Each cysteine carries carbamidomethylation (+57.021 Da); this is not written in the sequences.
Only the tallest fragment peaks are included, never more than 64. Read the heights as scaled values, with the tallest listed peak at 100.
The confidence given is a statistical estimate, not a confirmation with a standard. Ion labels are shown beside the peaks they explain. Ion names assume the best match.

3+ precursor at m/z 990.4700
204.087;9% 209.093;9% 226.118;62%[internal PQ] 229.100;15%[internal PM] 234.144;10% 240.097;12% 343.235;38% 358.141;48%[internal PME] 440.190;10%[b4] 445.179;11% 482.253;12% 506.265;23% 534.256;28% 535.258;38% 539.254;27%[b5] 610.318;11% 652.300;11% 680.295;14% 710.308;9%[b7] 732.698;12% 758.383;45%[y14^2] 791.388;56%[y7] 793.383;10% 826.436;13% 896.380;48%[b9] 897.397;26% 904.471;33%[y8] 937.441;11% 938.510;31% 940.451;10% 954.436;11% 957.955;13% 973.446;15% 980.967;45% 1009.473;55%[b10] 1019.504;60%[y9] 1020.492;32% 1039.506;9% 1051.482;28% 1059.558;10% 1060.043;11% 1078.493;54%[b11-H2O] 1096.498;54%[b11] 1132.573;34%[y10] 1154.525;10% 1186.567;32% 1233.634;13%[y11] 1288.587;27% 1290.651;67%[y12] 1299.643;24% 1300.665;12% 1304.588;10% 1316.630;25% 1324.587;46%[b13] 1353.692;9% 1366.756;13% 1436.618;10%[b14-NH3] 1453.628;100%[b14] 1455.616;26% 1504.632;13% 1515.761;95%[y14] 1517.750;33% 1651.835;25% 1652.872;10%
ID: TSNHVGNGEISPMEPQGTLDITQQDTAK at M+1 (0.90)
Modifications: none
Calculated mass: 2967.3880 Da
Matched intensity: 55%
From protein: AT-rich interactive domain-containing protein 2 (ARID2, Q68CP9)
Position in protein: 1381-1408
Observed mass: 2968.388 Da (M+1 peak)

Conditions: The sample was obtained from Homo sapiens. The sample: strain: OVISE; material: cultured cells; genotype: ARID1A mutant with tet-inducible wild-type ARID1A; treatment: vehicle (DMSO); time: 96 h; medium: RPMI 1640 with 10% fetal calf serum. Digestion: trypsin. Fragmentation was done with HCD.